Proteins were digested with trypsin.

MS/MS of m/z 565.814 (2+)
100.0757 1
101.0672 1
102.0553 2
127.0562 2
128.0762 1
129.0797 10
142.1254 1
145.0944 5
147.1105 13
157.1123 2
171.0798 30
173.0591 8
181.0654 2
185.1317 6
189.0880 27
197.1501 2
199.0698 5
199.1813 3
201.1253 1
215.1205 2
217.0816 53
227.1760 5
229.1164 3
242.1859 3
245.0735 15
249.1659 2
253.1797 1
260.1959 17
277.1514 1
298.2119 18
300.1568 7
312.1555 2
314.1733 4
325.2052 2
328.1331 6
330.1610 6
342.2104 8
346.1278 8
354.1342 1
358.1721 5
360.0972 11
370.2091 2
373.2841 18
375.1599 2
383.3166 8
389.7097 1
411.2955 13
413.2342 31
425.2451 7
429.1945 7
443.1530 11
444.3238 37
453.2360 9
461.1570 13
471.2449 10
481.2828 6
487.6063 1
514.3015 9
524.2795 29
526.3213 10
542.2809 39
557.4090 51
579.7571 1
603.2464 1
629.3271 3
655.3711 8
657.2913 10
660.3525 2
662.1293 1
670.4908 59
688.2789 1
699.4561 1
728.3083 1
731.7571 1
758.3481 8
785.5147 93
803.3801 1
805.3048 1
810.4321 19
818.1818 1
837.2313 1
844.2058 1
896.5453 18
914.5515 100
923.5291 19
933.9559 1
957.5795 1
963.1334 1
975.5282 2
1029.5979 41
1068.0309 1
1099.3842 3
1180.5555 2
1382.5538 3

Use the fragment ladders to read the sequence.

A neutral mass of 1129.613 Da follows from the precursor at m/z 565.814 with charge 2+.

y ladder as read from the C-terminus, with water plus a proton (19.018) as the base:
y1 147.1105: +128.0927 = K
y2 260.1959: +113.0854 = L/I
y3 373.2841: +113.0882 = L/I
y4 444.3238: +71.0397 = A
y5 557.4090: +113.0852 = L/I
y6 670.4908: +113.0818 = L/I
y7 785.5147: +115.0239 = D
y8 914.5515: +129.0368 = E
y9 1029.5979: +115.0464 = D
From the final y ion to the whole peptide (MH+): 101.02 = T

Reading from the N-terminal end, the b series starts at a proton (1.007):
b2 217.0816: +216.0743 = a gap, perhaps D + T, or E + S
b3 346.1278: +129.0462 = E
b4 461.1570: +115.0292 = D
b? 758.3481: +297.1911 = residues left unassigned
Step from the final b ion to the whole peptide (MH+ - H2O): 354.26 = residues left unassigned

The match is the peptide TDEDLLAIIK. Its calculated mass is 1129.623 Da. Caveat: nothing in these steps tells L from I.

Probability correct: 0.99
Assignments:
102.0553,imm E
147.1105,y1
185.1317,int LA
189.0880,a2
199.0698,b2-H2O
199.1813,int LL-CO
201.1253,int DL-CO
217.0816,b2
227.1760,int LL
229.1164,int DL
242.1859,y2-H2O
260.1959,y2
298.2119,int LLA
342.2104,int DLL
346.1278,b3
373.2841,y3
411.2955,int LLAI
443.1530,b4-H2O
444.3238,y4
461.1570,b4
471.2449,int EDLL
557.4090,y5
670.4908,y6
758.3481,b7
785.5147,y7
896.5453,y8-H2O
914.5515,y8
1029.5979,y9